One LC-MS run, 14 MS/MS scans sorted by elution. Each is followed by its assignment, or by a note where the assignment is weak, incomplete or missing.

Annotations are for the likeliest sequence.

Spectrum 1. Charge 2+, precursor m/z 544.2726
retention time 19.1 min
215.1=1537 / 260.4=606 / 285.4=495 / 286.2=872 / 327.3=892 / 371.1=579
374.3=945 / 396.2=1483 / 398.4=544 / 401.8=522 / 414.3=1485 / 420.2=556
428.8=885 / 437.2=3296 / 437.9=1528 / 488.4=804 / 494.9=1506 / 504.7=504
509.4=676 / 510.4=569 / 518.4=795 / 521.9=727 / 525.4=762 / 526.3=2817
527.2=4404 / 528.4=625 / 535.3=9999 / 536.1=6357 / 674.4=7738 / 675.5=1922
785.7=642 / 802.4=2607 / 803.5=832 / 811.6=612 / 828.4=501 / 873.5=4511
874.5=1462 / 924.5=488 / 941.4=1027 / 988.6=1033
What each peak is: {"215.1": "b2", "260.4": "y2", "286.2": "b3", "374.3": "y3", "396.2": "b4-H2O", "401.8": "y7++", "414.3": "b4", "437.2": "y8++", "488.4": "y4", "494.9": "y9++", "525.4": "b5-H2O", "535.3": "parent-H2O++", "674.4": "y6", "675.5": "y6 iso1", "802.4": "y7", "803.5": "y7 iso1", "828.4": "b8", "873.5": "y8", "874.5": "y8 iso1", "924.5": "b9-NH3", "941.4": "b9", "988.6": "y9"}
Leading candidate: VN(deam)AQEGNNLK (99%)
Molecular formula: C44H74N14O18 | Theoretical neutral mass: 1086.5306 Da | Intensity explained: 65% | Protein: Pyruvate:ferredoxin oxidoreductase (SAMN02745229_01393, A0A1M5XY24)

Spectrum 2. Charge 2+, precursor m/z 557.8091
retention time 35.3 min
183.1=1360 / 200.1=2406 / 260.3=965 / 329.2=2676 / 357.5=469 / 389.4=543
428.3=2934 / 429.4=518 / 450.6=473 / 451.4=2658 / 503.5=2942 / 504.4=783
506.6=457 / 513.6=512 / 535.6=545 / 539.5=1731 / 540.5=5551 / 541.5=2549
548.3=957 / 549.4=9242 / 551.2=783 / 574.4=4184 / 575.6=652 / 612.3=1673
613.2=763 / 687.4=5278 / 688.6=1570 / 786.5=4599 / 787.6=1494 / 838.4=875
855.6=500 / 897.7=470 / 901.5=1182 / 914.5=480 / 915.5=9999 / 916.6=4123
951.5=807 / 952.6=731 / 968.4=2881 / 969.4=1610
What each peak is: {"183.1": "b2-NH3", "200.1": "b2", "260.3": "y2", "329.2": "b3", "389.4": "y3", "428.3": "b4", "429.4": "b4 iso1", "503.5": "y4", "504.4": "y4 iso1", "574.4": "y5", "575.6": "y5 iso1", "612.3": "b6", "613.2": "b6 iso1", "687.4": "y6", "786.5": "y7", "787.6": "y7 iso1", "838.4": "b8-NH3", "855.6": "b8", "897.7": "y8-H2O", "915.5": "y8", "916.6": "y8 iso1", "951.5": "b9-NH3", "968.4": "b9", "969.4": "b9 iso1"}
Leading candidate: AQEVLANQ(deam)IK (75%) / AQEVLAN(deam)QIK (20%)
Protein: Alanine--tRNA ligase (alaS, A0A1M5ZIY5)

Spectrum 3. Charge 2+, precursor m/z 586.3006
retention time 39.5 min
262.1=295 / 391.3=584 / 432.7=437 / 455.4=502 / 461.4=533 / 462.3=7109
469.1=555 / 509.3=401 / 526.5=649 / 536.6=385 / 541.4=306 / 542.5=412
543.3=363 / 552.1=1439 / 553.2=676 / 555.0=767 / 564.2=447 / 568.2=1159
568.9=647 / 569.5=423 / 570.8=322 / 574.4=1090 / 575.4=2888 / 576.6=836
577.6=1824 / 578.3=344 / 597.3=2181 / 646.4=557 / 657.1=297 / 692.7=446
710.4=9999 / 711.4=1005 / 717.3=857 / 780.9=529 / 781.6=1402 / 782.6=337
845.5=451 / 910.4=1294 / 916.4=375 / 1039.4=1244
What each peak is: {"262.1": "y2", "391.3": "y3", "455.4": "b5", "462.3": "y4", "509.3": "b6-NH3", "526.5": "b6", "569.5": "a7", "575.4": "y5", "577.6": "parent-H2O++", "597.3": "b7", "646.4": "y6", "710.4": "b8", "711.4": "b8 iso1", "717.3": "y7", "781.6": "b9", "782.6": "b9 iso1", "845.5": "y8", "910.4": "b10", "1039.4": "b11"}
Leading candidate: LAAAQAAIAEQ(deam)N (80%) / LAAAQAAIAEQN(deam) (20%)
Protein: Pyruvate, phosphate dikinase (SAMN02745229_00955, A0A1M5W8Z3)

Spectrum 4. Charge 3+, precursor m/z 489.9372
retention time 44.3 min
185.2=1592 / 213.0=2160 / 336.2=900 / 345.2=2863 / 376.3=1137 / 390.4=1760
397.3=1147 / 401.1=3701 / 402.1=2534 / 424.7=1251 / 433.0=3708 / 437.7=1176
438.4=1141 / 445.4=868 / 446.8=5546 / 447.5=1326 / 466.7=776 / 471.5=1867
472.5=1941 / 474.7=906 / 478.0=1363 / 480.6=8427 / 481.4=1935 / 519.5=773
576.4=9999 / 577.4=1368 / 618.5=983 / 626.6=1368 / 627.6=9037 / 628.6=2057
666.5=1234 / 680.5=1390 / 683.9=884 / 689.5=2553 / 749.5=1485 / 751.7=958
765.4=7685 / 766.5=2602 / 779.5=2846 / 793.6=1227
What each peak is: {"185.2": "a2", "213.0": "b2", "345.2": "y7++", "390.4": "b7++", "446.8": "b8++", "576.4": "y6", "577.4": "y6 iso1", "666.5": "b6", "689.5": "y7", "779.5": "b7"}
Leading candidate: LVHQGMILGSN(deam)GIK (75%)

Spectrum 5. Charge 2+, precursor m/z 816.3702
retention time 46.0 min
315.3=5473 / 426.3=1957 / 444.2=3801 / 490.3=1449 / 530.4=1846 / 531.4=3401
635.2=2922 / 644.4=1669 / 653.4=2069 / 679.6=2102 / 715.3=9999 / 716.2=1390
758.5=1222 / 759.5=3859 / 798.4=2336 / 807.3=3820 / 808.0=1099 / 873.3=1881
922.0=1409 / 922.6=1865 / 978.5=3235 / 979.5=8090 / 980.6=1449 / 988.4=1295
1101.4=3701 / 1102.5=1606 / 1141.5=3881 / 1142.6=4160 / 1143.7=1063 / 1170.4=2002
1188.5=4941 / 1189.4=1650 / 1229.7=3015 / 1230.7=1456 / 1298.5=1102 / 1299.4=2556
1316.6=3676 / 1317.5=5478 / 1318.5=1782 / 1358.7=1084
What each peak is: {"315.3": "y3", "426.3": "y4-H2O", "444.2": "y4", "490.3": "b5", "531.4": "y5", "635.2": "b6-H2O", "644.4": "y6", "653.4": "b6", "715.3": "y13++", "759.5": "y7", "807.3": "parent-H2O++", "873.3": "b8", "922.6": "y8", "979.5": "y9", "980.6": "y9 iso1", "988.4": "b9", "1101.4": "b10", "1102.5": "b10 iso1", "1142.6": "y10", "1143.7": "y10 iso1", "1170.4": "b11-H2O", "1188.5": "b11", "1189.4": "b11 iso1", "1229.7": "y11", "1230.7": "y11 iso1", "1299.4": "b12-H2O", "1317.5": "b12", "1318.5": "b12 iso1", "1358.7": "y12"}
Leading candidate: AMAESYGYDISQ(deam)PAK (98%)
Molecular formula: C71H106N16O26S | Theoretical neutral mass: 1630.7185 Da | Intensity explained: 79% | Protein: Formate acetyltransferase (SAMN02745229_02783, A0A1M5ZWD1)

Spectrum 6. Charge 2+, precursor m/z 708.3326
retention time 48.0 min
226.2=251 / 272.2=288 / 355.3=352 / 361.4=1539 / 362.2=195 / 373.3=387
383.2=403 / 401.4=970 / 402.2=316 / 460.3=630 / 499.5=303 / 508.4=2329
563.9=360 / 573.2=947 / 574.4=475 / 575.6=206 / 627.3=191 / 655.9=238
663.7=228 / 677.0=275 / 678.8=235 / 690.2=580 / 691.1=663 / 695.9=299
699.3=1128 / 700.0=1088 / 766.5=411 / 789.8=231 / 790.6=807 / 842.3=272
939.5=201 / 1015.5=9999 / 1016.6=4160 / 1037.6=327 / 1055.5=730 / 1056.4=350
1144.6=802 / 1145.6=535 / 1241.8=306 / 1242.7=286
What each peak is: {"272.2": "b3", "361.4": "y2", "362.2": "y2 iso1", "373.3": "a4", "383.2": "b4-H2O", "401.4": "b4", "402.2": "b4 iso1", "460.3": "y3", "508.4": "y8++", "573.2": "y9++", "699.3": "parent-H2O++", "790.6": "y6", "842.3": "b8", "939.5": "b9-NH3", "1015.5": "y8", "1016.6": "y8 iso1", "1037.6": "b10-H2O", "1055.5": "b10", "1056.4": "b10 iso1", "1144.6": "y9", "1145.6": "y9 iso1", "1241.8": "b11", "1242.7": "b11 iso1"}
Leading candidate: N(deam)GVEPQSENVWR (95%)
Molecular formula: C60H90N18O22 | Theoretical neutral mass: 1414.6477 Da | Intensity explained: 81% | Protein: Elongation factor G (fusA, A0A1M5ZRX4)

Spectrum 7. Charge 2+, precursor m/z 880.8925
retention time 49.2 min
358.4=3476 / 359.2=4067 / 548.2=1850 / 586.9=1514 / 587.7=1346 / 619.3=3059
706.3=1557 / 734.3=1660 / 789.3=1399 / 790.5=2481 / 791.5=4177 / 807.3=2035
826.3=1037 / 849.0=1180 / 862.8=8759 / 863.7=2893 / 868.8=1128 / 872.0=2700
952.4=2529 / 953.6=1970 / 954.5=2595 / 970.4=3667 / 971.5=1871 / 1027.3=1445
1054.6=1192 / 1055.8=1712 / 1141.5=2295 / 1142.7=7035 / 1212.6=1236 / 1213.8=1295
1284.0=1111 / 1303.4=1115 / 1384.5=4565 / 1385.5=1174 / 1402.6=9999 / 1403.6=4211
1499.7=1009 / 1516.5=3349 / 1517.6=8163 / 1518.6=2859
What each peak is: {"359.2": "y3", "548.2": "b5", "619.3": "b6", "706.3": "b7", "734.3": "y6", "789.3": "b8-H2O", "791.5": "y7", "807.3": "b8", "872.0": "parent-H2O++", "952.4": "b9-H2O", "953.6": "b9-H2O iso1", "954.5": "y8", "970.4": "b9", "971.5": "b9 iso1", "1027.3": "b10", "1055.8": "y9", "1142.7": "y10", "1213.8": "y11", "1303.4": "b12", "1384.5": "b13-H2O", "1385.5": "b13-H2O iso1", "1402.6": "b13", "1403.6": "b13 iso1", "1499.7": "b14-H2O", "1517.6": "b14", "1518.6": "b14 iso1"}
Leading candidate: M(ox)AEEAASTYGFEVN(deam)PK (95%)
Molecular formula: C76H113N17O29S | Theoretical neutral mass: 1759.7611 Da | Intensity explained: 71% | Protein: Formate acetyltransferase (SAMN02745229_02783, A0A1M5ZWD1)

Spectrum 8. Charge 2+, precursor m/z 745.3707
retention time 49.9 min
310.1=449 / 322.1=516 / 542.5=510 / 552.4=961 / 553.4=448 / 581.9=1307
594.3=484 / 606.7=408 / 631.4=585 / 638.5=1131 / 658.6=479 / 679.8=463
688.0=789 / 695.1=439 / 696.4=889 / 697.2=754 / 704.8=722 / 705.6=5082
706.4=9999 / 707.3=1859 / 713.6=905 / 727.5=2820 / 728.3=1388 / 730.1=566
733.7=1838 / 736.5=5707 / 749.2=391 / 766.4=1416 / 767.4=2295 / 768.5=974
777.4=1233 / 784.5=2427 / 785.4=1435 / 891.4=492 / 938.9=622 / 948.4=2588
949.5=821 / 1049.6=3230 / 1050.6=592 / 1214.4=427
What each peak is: {"322.1": "y2", "542.5": "b5", "552.4": "y4", "553.4": "y4 iso1", "581.9": "y11++", "638.5": "y12++", "696.4": "b7-NH3", "706.4": "y6", "707.3": "y6 iso1", "713.6": "b7", "736.5": "parent-H2O++", "777.4": "y7", "784.5": "b8", "785.4": "b8 iso1", "891.4": "y8", "948.4": "y9", "949.5": "y9 iso1", "1049.6": "y10", "1050.6": "y10 iso1"}
Leading candidate: LTLITGNAPGN(deam)DM(ox)R (95%)
Molecular formula: C61H104N18O23S | Theoretical neutral mass: 1488.7242 Da | Intensity explained: 61%

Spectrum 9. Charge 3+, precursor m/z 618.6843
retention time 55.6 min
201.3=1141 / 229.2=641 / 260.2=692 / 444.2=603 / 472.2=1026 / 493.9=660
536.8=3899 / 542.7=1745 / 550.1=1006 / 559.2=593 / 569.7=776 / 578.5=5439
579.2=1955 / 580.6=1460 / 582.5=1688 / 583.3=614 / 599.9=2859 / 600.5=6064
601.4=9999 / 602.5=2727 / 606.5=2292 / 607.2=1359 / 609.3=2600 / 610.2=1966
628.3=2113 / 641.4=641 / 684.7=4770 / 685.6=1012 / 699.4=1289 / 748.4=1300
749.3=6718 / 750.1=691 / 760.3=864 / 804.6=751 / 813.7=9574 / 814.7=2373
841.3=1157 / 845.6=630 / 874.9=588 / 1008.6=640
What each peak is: {"201.3": "a2", "229.2": "b2", "542.7": "y14+++", "550.1": "y9++ or b10++", "578.5": "y10++", "580.6": "y15+++", "600.5": "b5", "607.2": "b11++", "628.3": "y11++", "641.4": "y5", "684.7": "y12++", "699.4": "b6", "749.3": "y13++", "804.6": "y14-H2O++", "813.7": "y14++"}
Leading candidate: DLEQ(deam)IVGLQTDKPLKR (75%) / DLEQIVGLQ(deam)TDKPLKR (5%)

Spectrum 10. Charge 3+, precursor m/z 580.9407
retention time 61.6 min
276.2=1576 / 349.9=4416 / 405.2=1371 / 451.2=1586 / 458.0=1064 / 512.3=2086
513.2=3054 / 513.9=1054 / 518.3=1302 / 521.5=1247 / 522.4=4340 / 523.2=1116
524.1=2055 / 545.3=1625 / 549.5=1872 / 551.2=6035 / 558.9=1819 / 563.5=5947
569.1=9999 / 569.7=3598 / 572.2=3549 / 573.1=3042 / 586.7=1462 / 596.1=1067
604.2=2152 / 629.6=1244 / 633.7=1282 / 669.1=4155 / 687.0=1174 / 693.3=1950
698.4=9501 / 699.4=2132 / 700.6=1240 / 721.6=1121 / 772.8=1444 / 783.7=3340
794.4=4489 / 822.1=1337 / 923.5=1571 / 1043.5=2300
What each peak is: {"276.2": "y2", "349.9": "y5++", "405.2": "b4", "512.3": "y8++", "513.2": "b10-H2O++", "522.4": "b10++", "551.2": "y4", "569.1": "y9++", "586.7": "b11-H2O++", "596.1": "b11++", "604.2": "b6", "633.7": "y10++", "669.1": "y11++", "698.4": "y5", "699.4": "y5 iso1", "783.7": "b14++", "1043.5": "b10"}
Leading candidate: Q(deam)MGSAQNPDIFFQTR (60%) / QMGSAQ(deam)NPDIFFQTR (20%) / QMGSAQN(deam)PDIFFQTR (15%)
Protein: Pyruvate:ferredoxin oxidoreductase (SAMN02745229_01393, A0A1M5XY24)

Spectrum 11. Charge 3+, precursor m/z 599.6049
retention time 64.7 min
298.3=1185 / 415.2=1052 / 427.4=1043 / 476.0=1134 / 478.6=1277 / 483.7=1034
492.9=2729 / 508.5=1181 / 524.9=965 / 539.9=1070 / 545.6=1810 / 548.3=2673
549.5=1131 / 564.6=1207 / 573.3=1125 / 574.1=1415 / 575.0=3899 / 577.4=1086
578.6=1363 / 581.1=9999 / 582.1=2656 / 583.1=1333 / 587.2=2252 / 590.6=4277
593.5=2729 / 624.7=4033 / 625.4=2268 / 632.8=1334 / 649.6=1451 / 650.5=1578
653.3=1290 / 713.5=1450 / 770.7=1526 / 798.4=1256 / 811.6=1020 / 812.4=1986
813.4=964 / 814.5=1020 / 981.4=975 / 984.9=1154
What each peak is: {"492.9": "b9++", "548.3": "y4", "573.3": "y9++", "593.5": "parent-H2O+++", "624.7": "b11++", "798.4": "b7", "811.6": "b14++", "812.4": "y6", "813.4": "y6 iso1"}
Leading candidate: THNQAVFDAYTPEM(ox)R at M+1 (30%)

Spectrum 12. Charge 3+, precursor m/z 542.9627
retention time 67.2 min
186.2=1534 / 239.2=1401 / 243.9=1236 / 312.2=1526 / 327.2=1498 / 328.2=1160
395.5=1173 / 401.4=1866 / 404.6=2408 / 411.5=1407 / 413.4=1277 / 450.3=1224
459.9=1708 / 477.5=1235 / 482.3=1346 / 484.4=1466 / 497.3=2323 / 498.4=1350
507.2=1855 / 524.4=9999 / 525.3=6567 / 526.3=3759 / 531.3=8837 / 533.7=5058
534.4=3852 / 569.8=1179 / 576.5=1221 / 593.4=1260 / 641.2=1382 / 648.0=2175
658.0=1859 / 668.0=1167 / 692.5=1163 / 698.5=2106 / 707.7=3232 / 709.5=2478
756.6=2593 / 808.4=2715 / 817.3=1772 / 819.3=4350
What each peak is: {"186.2": "a2", "327.2": "b3", "404.6": "b8++", "459.9": "y8++ or b9-H2O++", "668.0": "b13-H2O++", "707.7": "y13++", "709.5": "b7", "808.4": "b8", "819.3": "y7"}
Leading candidate: NVIVLGLVQDEN(deam)GQK (50%) / NVIVLGLVQDENGQ(deam)K (10%)

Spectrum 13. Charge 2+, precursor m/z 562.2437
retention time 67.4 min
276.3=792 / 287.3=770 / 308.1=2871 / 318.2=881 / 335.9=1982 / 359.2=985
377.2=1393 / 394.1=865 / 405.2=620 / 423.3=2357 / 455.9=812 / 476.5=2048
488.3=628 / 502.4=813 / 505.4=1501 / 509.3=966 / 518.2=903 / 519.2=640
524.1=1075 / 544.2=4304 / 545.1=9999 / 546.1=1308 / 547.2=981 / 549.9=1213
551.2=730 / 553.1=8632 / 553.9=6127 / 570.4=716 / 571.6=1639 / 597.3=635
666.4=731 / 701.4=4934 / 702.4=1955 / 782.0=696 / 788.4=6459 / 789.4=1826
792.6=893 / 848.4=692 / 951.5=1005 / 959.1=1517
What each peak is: {"276.3": "y2", "308.1": "a3", "318.2": "b3-H2O", "423.3": "y3 or b4", "476.5": "y7++", "553.1": "parent-H2O++", "570.4": "y4", "701.4": "y5", "702.4": "y5 iso1", "788.4": "y6", "789.4": "y6 iso1", "848.4": "b7", "951.5": "y7"}
Leading candidate: GN(deam)YSMFFEK (98%)
Molecular formula: C52H70N10O16S | Theoretical neutral mass: 1122.4692 Da | Intensity explained: 44%

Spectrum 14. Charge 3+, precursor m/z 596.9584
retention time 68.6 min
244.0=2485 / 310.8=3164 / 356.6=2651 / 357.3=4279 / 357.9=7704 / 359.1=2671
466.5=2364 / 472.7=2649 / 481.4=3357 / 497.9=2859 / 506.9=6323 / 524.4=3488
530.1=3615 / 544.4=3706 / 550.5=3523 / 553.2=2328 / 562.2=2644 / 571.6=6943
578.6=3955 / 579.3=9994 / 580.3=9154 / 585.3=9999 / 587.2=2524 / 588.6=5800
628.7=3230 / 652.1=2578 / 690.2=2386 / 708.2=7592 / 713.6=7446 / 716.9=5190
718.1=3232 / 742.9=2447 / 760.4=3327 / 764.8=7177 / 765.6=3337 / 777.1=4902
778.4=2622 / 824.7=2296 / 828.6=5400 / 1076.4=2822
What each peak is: {"244.0": "b2", "357.3": "b3", "481.4": "b9++", "497.9": "y9-H2O++", "506.9": "y9++", "530.1": "b10-H2O++", "578.6": "b11-H2O++", "587.2": "b11++", "713.6": "y6", "716.9": "y13++", "765.6": "b14++", "828.6": "y7", "1076.4": "b10"}
Leading candidate: N(deam)QLGTDFPSDPVEQLK (45%) / NQ(deam)LGTDFPSDPVEQLK (35%)

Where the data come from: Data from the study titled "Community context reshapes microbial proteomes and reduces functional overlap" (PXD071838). Proteins were cut into peptides with trypsin. Precursor fragmentation: CID. MS2 resolution: low (0.5 m/z tolerance).